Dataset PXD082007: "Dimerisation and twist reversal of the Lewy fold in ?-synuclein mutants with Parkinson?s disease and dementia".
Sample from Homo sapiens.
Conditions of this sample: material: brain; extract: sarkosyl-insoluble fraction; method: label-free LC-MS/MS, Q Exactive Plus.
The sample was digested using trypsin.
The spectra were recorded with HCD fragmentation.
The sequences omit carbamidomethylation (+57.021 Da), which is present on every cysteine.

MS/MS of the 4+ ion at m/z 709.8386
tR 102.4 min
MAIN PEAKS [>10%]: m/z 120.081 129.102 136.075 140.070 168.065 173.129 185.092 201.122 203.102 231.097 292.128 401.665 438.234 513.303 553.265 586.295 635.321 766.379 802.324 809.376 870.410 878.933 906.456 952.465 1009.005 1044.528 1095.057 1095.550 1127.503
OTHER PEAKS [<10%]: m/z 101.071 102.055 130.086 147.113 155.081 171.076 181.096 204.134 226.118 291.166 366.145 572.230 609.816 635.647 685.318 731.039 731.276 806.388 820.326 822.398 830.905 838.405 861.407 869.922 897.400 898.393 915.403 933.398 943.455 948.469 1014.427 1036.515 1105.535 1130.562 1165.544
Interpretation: TEGDSSATALFPQTHKEQVQQDFSGK (confidence 0.99)
Molecular formula: C121H186N34O45; Calculated monoisotopic mass: 2835.3311 Da; Error: -2.1 ppm; From protein: Ankyrin-2 (ANK2, Q01484); Protein positions: 3731-3756; Neutral mass: 2835.325 Da
Ions assigned: Imm-Q = 101.071 | Imm-E = 102.055 | Imm-F = 120.081 | y1-H2O = 129.102 | y1-NH3 = 130.086 | y1 = 147.113 | a2 = 203.102 | y2 = 204.134 | int PQ = 226.118 | b2 = 231.097 | y3 = 291.166 | int FSG = 292.128 | y4 = 438.234 | y5 = 553.265 | y15+++ = 586.295 | y16+++ = 635.321 | b8-H2O = 731.276 | y13++ = 766.379 | b9-H2O = 802.324 | y7 = 809.376 | b9 = 820.326 | y15-H2O++ = 869.922 | y15-NH3++ = 870.410 | y15++ = 878.933 | b10-H2O = 915.403 | y16-H2O++ = 943.455 | y16++ = 952.465 | y17++ = 1009.005 | y9 = 1036.515 | y18++ = 1044.528 | y19++ = 1095.057 | y19++ isotope = 1095.550 | y20++ = 1130.562 | y10 = 1165.544